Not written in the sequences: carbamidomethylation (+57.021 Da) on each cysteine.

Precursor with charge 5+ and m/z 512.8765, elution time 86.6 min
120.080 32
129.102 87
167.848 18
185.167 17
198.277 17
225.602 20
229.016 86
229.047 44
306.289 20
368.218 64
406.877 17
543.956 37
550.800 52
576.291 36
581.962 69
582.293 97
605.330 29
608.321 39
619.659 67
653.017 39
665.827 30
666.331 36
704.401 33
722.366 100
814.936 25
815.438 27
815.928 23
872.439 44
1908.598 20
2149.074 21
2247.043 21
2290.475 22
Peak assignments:
368.218: y6++
550.800: y9++ +LHD
608.321: y10++ +D
665.827: y11++ +D
722.366: y12++ +I
814.936: y14++ +GK
872.439: y15++ +D
581.962: y15+++
619.659: y16+++ +L
605.330: b5
704.401: b6 +V
120.080: immonium F
582.293: y15+++ M+1
666.331: y11++ M+1
815.438: y14++ M+1
Interpretation: KSFLEVLDGKIDDLHDFRRGLS
Confidence in the match: 0.90
Alternative assignments: none in contention
Chemical formula: C114H182N32O35
Calculated mass: 2559.3445 Da
Precursor error: +0.6 ppm
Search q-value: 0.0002
Organism: Homo sapiens
Precursor neutral mass: 2559.346 Da
Residues the ladder does not order: K1-E5, G9-K10, L14-D16, F17-S22

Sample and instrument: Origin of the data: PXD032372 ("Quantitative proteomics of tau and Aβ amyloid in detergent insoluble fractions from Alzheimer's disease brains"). Sample from Homo sapiens. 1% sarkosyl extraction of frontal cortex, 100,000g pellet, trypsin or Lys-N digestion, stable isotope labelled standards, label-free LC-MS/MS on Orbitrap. The sample: material: frontal cortex; clinical group: Alzheimer's disease. The sample was digested using Lys-N. Note that the data were acquired on Orbitrap Eclipse with HCD fragmentation.